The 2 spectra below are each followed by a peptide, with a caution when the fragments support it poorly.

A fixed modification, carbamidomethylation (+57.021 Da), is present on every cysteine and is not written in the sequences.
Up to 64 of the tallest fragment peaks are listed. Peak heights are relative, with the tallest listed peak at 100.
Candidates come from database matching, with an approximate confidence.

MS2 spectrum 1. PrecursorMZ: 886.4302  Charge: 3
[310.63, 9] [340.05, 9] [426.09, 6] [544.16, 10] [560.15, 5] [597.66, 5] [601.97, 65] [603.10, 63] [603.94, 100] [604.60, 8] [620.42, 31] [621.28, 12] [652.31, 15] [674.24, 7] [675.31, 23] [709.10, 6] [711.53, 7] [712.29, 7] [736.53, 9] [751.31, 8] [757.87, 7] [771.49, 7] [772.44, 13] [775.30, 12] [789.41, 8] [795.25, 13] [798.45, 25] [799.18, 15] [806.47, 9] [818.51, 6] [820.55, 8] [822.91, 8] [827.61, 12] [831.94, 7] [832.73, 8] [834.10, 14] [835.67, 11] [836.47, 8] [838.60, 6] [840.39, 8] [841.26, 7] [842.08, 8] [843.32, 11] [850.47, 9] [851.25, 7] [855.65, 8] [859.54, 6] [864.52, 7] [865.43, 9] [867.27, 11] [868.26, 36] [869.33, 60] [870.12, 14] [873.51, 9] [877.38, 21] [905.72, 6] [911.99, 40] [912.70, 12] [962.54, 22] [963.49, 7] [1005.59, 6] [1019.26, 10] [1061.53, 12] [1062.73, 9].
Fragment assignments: y_6 = 620.42 | y_12 2+ = 652.31 | y_15 2+ +PPV = 799.18 | y_17 2+ +PE = 911.99 | y_18 2+ +T = 962.54 | y_19 2+ +L = 1019.26 | b_9 = 1061.53 | b_16 2+ = 905.72
Putative IDs:
1) EQFDTLTPEPPVDPN[+0.9840]QEVPPGPPR (prob. 45%)
2) EQFDTLTPEPPVDPNQ[+0.9840]EVPPGPPR (prob. 30%)
The fragments leave the site open.

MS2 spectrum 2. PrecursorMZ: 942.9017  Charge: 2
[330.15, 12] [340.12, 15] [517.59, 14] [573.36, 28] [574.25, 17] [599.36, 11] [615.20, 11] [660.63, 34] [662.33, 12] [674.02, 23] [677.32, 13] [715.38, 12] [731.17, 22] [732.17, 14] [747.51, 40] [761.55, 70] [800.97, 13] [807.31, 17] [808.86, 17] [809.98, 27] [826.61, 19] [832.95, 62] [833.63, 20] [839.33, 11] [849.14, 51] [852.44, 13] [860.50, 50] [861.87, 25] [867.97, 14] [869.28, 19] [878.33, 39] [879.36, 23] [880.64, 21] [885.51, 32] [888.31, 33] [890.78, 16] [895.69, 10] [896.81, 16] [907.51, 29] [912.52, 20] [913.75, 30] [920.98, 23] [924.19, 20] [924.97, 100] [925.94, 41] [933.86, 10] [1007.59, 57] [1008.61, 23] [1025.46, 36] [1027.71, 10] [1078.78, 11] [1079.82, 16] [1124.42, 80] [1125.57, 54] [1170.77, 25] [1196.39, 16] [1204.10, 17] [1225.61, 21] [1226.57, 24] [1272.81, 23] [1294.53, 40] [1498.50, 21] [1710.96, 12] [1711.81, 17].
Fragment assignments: y_5 = 573.36 | y_7 +TS = 761.55 | y_8 +V = 860.50 | y_9 +F = 1007.59 | y_10 +A = 1078.78 | y_15 2+ = 849.14 | b_6 = 807.31 | b_7 +A = 878.33 | b_8 +F = 1025.46 | b_9 +V = 1124.42 | b_10 +T = 1225.61 | b_13 +SGE = 1498.50 | b_11-H2O = 1294.53 | parent-H2O 2+ = 933.86 | b_7 isotope = 879.36 | y_9 isotope = 1008.61 | b_9 isotope = 1125.57
Putative IDs:
1) [+27.9949]-CPDCDMAFVTSGELVR (prob. 90%)
Precursor error: +1.9 ppm
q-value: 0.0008
Protein's organism: Homo sapiens
Residues the ladder does not order: P2-M6, G12-E13, L14-R16

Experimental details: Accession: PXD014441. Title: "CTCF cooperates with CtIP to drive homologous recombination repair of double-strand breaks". Organism of origin: Homo sapiens. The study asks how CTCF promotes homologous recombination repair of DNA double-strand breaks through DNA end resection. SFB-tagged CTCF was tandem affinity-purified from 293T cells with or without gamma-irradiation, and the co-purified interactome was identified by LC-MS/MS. Transient SFB-CTCF in 293T cells, ±γ-irradiation; streptavidin then S-protein tandem affinity purification, SDS-PAGE, in-gel trypsin digestion; EASY-nLC 1200 nanoLC with PepMap C18 trap and column, Orbitrap Fusion Lumos. Conditions of this sample: strain: HEK293T; material: cells; genotype: transient expression of SFB-tagged CTCF; treatment: gamma-irradiation; dose: 10 Gy; extract: SFB tandem affinity pull-down (streptavidin, S-protein), in-gel trypsin digest. Digest: trypsin. The mass spectrometer used was Orbitrap Fusion Lumos, with CID as the fragmentation method. The fragment scans are low resolution (about ±0.5 m/z).